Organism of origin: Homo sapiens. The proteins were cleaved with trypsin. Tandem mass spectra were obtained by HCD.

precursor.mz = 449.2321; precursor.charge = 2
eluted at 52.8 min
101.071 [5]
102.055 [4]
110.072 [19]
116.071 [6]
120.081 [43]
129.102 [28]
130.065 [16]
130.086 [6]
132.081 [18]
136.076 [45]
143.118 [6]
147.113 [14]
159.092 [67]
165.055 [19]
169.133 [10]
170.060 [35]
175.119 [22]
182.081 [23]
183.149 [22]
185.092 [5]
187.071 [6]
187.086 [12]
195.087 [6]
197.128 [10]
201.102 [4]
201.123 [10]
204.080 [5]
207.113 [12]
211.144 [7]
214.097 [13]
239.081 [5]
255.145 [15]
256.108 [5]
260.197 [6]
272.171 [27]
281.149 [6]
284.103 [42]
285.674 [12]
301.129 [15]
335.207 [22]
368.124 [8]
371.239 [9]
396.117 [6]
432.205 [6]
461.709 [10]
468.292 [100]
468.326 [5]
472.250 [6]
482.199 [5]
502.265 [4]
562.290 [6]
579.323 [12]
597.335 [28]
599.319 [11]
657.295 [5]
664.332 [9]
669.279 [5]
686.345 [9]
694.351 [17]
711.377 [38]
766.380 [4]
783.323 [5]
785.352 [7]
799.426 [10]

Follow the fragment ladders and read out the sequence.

From precursor m/z 449.2321 and charge 2+, the neutral mass comes to 896.450 Da.

y fragments, read from the C-terminus, starting with one water and one proton (19.018):
y1 175.119: +156.101 = R
y2 272.171: +97.052 = P
y3 371.239: +99.068 = V
y4 468.292: +97.053 = P
y5 597.335: +129.043 = E
y6 711.377: +114.042 = N
From the last y ion up to MH+: 186.08 = W

Match = WNEPVPR, mass (calc.) = 896.450 Da.

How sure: almost certain
Peak labels:
  175.12 y1
  272.17 y2
  371.24 y3
  468.29 y4
  597.34 y5
  711.38 y6
  301.13 b2
  255.15 y2-NH3
  579.32 y5-H2O
  694.35 y6-NH3
  284.10 b2-NH3
  102.06 imm. E
  159.09 imm. W